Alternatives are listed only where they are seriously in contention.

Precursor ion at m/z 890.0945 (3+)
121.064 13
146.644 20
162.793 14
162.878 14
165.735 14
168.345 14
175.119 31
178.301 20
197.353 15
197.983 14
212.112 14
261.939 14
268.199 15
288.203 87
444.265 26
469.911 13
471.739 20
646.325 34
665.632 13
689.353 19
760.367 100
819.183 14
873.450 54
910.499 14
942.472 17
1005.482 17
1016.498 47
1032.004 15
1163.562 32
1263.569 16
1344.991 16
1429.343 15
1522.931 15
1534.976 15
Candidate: [+229.1629]-VDSDNLC[+57.0215]TEEIFPTEGAGTDLR (fairly confident, 90%)
Precursor mass error: +3.0 ppm | Intensity explained: 55% | Bonds covered: 10 of 21 | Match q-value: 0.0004
Assignments:
121.064 13 unassigned
146.644 20 unassigned
162.793 14 unassigned
162.878 14 unassigned
165.735 14 unassigned
168.345 14 unassigned
175.119 31 y1
178.301 20 unassigned
197.353 15 unassigned
197.983 14 unassigned
212.112 14 unassigned
261.939 14 unassigned
268.199 15 unassigned
288.203 87 y2
444.265 26 b2
469.911 13 unassigned
471.739 20 unassigned
646.325 34 b4
665.632 13 unassigned
689.353 19 y7
760.367 100 b5
819.183 14 unassigned
873.450 54 b6
910.499 14 unassigned
942.472 17 unassigned
1005.482 17 unassigned
1016.498 47 y10
1032.004 15 unassigned
1163.562 32 y11
1263.569 16 b9
1344.991 16 unassigned
1429.343 15 unassigned
1522.931 15 unassigned
1534.976 15 unassigned

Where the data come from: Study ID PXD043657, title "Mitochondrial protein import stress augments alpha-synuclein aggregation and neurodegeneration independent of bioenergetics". The sample analysed here came from Mus musculus. Sample conditions: material: spinal cord, Triton X-100 insoluble fraction; extract: 0.5% Triton X-100 insoluble fraction. Enzyme: trypsin. Run on Orbitrap Fusion Lumos.